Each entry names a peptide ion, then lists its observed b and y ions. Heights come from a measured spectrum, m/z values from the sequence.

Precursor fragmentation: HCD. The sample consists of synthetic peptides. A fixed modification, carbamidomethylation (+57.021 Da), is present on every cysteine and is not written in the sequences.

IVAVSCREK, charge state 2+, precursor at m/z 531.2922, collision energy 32
147.113, 13% <y1>
213.160, 34% <b2>
284.197, 19% <b3>
340.163, 4% <y5^2>
389.697, 6% <y6^2>
425.216, 26% <y7^2>
474.750, 18% <y8^2>
592.287, 5% <y4>
679.319, 38% <y5>
778.388, 21% <y6>
849.425, 100% <y7>
948.493, 11% <y8>

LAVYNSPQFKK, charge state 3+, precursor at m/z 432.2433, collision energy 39
147.113, 41% <y1>
185.128, 100% <b2>
275.208, 39% <y2>
284.197, 13% <b3>
324.197, 16% <y5^2>
367.713, 7% <y6^2>
422.276, 62% <y3>
424.735, 6% <y7^2>
447.260, 1% <b4>
506.267, 12% <y8^2>
550.335, 11% <y4>
555.801, 3% <y9^2>
561.303, 2% <b5>
647.388, 96% <y5>
734.420, 51% <y6>
848.462, 55% <y7>
1011.526, 35% <y8>

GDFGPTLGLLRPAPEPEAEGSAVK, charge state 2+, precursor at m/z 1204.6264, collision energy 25
147.113, 6% <y1>
246.181, 11% <y2>
317.218, 8% <y3>
377.146, 2% <b4>
404.250, 8% <y4>
461.272, 27% <y5>
575.246, 3% <b6>
590.314, 7% <y6>
661.352, 15% <y7>
688.330, 9% <b7>
858.436, 3% <b9>
860.965, 4% <y17^2>
887.447, 24% <y9>
917.507, 2% <y18^2>
971.520, 4% <b10>
974.494, 3% <b19^2>
1016.557, 6% <y20^2>
1045.068, 10% <y21^2>
1046.521, 4% <b21^2>
1082.039, 14% <b22^2>
1113.542, 7% <y11>
1118.602, 100% <y22^2>
1127.621, 19% <b11>
1131.574, 18% <b23^2>
1184.579, 3% <y12>
1281.632, 16% <y13>
1295.711, 7% <b13>
1437.733, 5% <y14>
1521.806, 17% <b15>
1550.817, 3% <y15>
1720.923, 5% <y17>
1747.901, 4% <b17>
1818.938, 2% <b18>
1947.981, 3% <b19>

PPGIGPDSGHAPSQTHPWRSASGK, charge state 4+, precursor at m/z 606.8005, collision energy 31
147.113, 14% <y1>
195.113, 6% <b2>
204.134, 5% <y2>
365.218, 4% <b4>
444.738, 35% <y8^2>
458.220, 58% <b10^2>
480.244, 15% <y13^3>
493.738, 27% <b11^2>
549.610, 13% <y15^3>
597.628, 16% <y17^3>
627.821, 4% <y11^2>
634.320, 19% <b7>
668.321, 11% <y19^3>
671.337, 12% <y12^2>
687.328, 27% <y20^3>
688.333, 8% <b20^3>
700.334, 5% <b15^2>
719.863, 100% <y13^2>
721.352, 12% <b8>
725.023, 11% <y21^3>
744.030, 17% <y22^3>
755.381, 48% <y14^2>
776.381, 33% <y23^3>
778.373, 23% <b9>
791.416, 6% <y7>
823.911, 8% <y15^2>
852.422, 8% <y16^2>
888.469, 46% <y8>
895.938, 5% <y17^2>
915.432, 8% <b10>
986.469, 8% <b11>
1030.488, 12% <y20^2>

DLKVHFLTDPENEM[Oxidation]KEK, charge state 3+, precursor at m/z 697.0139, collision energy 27
147.113, 8% <y1>
229.118, 4% <b2>
276.155, 2% <y2>
357.213, 4% <b3>
370.708, 8% <b6^2>
397.689, 5% <y6^2>
404.250, 3% <y3>
427.250, 9% <b7^2>
456.282, 8% <b4>
477.774, 7% <b8^2>
510.737, 100% <y8^2>
535.287, 33% <b9^2>
551.286, 4% <y4>
568.250, 5% <y9^2>
583.814, 3% <b10^2>
593.341, 13% <b5>
618.774, 3% <y10^2>
648.335, 3% <b11^2>
675.316, 4% <y11^2>
680.328, 3% <y5>
740.409, 6% <b6>
748.851, 7% <y12^2>
794.371, 9% <y6>
817.380, 19% <y13^2>
853.493, 6% <b7>
866.914, 10% <y14^2>
923.414, 4% <y7>
930.962, 8% <y15^2>
954.541, 10% <b8>
1020.467, 27% <y8>
1069.568, 30% <b9>
1135.494, 5% <y9>
1236.541, 8% <y10>
1295.663, 2% <b11>
1349.625, 2% <y11>

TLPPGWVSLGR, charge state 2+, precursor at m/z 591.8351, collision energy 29
175.119, 1% <y1>
215.139, 3% <b2>
232.140, 1% <y2>
312.192, 1% <b3>
345.224, 1% <y3>
432.257, 1% <y4>
436.243, 11% <y8^2>
484.769, 100% <y9^2>
531.325, 2% <y5>
717.404, 1% <y6>
774.426, 3% <y7>
871.478, 10% <y8>
951.530, 1% <b9>
968.531, 9% <y9>

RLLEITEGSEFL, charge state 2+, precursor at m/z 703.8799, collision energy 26
132.102, 6% <y1>
270.192, 1% <b2>
279.170, 44% <y2>
363.729, 1% <b6^2>
383.277, 4% <b3>
408.213, 2% <y3>
428.250, 2% <b7^2>
456.761, 5% <b8^2>
495.245, 1% <y4>
500.277, 4% <b9^2>
512.319, 8% <b4>
552.266, 1% <y5>
564.798, 5% <b10^2>
625.403, 21% <b5>
638.333, 3% <b11^2>
681.309, 2% <y6>
726.451, 13% <b6>
782.357, 4% <y7>
855.493, 17% <b7>
895.441, 1% <y8>
912.515, 13% <b8>
999.547, 15% <b9>
1128.589, 100% <b10>
1275.658, 11% <b11>

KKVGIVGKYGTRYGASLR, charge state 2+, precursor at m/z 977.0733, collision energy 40
175.119, 100% <y1>
257.197, 44% <b2>
288.203, 12% <y2>
356.266, 30% <b3>
375.235, 4% <y3>
413.287, 17% <b4>
446.272, 6% <y4>
503.294, 18% <y5>
526.371, 40% <b5>
625.440, 26% <b6>
636.346, 7% <y11^2>
664.857, 11% <y12^2>
666.357, 33% <y6>
682.461, 6% <b7>
714.391, 14% <y13^2>
770.933, 6% <y14^2>
799.444, 23% <y15^2>
848.978, 36% <y16^2>
913.026, 22% <y17^2>
980.527, 9% <y9>
1143.591, 6% <y10>
1271.686, 18% <y11>
1328.707, 17% <y12>
1427.775, 8% <y13>
1540.859, 5% <y14>
1597.881, 8% <y15>

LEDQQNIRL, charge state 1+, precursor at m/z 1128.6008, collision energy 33
288.203, 3% <y2>
401.287, 5% <y3>
486.219, 7% <b4>
614.278, 7% <b5>
643.389, 3% <y5>
728.321, 10% <b6>
771.447, 100% <y6>
841.405, 6% <b7>
886.474, 26% <y7>
997.506, 14% <b8>
1015.517, 91% <y8>

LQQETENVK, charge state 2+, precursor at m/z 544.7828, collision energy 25
147.113, 4% <y1>
242.150, 66% <b2>
246.181, 2% <y2>
295.661, 1% <y5^2>
360.224, 3% <y3>
370.208, 7% <b3>
424.211, 6% <y7^2>
488.241, 17% <y8^2>
489.267, 4% <y4>
499.251, 3% <b4>
590.314, 12% <y5>
600.299, 1% <b5>
719.357, 20% <y6>
729.341, 1% <b6>
843.384, 1% <b7>
847.416, 100% <y7>
942.453, 2% <b8>
975.474, 3% <y8>

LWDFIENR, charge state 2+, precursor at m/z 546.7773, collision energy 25
175.119, 1% <y1>
289.162, 5% <y2>
300.171, 37% <b2>
339.682, 1% <y5^2>
397.196, 1% <y6^2>
415.198, 15% <b3>
418.204, 11% <y3>
490.235, 7% <y7^2>
531.289, 14% <y4>
562.266, 3% <b4>
675.350, 1% <b5>
678.357, 22% <y5>
793.384, 100% <y6>
804.393, 1% <b6>
918.436, 1% <b7>
979.463, 11% <y7>

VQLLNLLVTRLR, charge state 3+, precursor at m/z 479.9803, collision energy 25
175.119, 1% <y1>
228.134, 17% <b2>
322.714, 1% <y5^2>
341.218, 2% <b3>
379.256, 1% <y6^2>
435.798, 1% <y7^2>
454.302, 1% <b4>
492.819, 7% <y8^2>
549.361, 21% <y9^2>
605.903, 100% <y10^2>
669.933, 22% <y11^2>